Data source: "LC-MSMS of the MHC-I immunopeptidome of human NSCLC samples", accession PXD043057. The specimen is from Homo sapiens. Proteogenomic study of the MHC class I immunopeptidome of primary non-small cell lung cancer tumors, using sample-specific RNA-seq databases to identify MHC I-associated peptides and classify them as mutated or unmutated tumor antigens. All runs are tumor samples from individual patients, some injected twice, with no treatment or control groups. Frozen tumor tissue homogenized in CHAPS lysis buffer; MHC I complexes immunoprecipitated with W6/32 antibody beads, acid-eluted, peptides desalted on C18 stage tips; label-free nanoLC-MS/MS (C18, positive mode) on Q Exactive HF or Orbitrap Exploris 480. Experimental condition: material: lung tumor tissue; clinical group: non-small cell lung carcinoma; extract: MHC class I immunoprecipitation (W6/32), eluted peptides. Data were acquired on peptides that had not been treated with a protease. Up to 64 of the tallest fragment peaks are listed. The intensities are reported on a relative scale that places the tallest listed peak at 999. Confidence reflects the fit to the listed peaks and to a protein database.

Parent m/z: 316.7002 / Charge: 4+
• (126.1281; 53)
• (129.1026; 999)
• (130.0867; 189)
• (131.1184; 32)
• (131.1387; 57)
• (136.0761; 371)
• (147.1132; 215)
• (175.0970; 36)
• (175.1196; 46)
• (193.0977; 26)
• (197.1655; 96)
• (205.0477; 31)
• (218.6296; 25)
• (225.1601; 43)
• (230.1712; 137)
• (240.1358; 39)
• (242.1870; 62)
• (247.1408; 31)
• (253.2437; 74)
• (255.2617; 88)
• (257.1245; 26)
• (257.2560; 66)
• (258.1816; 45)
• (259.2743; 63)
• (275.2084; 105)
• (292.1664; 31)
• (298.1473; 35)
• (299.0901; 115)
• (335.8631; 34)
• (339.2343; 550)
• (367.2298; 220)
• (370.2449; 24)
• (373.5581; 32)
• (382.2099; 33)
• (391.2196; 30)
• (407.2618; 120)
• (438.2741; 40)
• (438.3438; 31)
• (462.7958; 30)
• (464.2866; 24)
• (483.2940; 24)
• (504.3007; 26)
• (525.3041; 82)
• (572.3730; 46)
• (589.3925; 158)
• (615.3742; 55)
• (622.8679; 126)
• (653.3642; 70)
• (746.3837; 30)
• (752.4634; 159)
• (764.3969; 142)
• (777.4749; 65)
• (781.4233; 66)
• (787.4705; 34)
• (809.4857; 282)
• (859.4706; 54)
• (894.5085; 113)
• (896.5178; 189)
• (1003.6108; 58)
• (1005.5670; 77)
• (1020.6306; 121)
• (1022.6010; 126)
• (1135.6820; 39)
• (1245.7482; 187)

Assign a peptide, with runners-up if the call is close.
KLKIQQSYKK
Reliability: 99%

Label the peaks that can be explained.
y1-H2O at 129.1026; y1-NH3 at 130.0867; Imm-Y at 136.0761; y1 at 147.1132; b2-NH3 at 225.1601; b2 at 242.1870; y2-NH3 at 258.1816; y2 at 275.2084; b6(2+) at 370.2449; y6-H2O(2+) at 382.2099; y3 at 438.2741; y4 at 525.3041; y5 at 653.3642; y6-NH3 at 764.3969; y6 at 781.4233; b7-NH3 at 809.4857; y7 at 894.5085; y8-NH3 at 1005.5670; y8 at 1022.6010; y9 at 1135.6820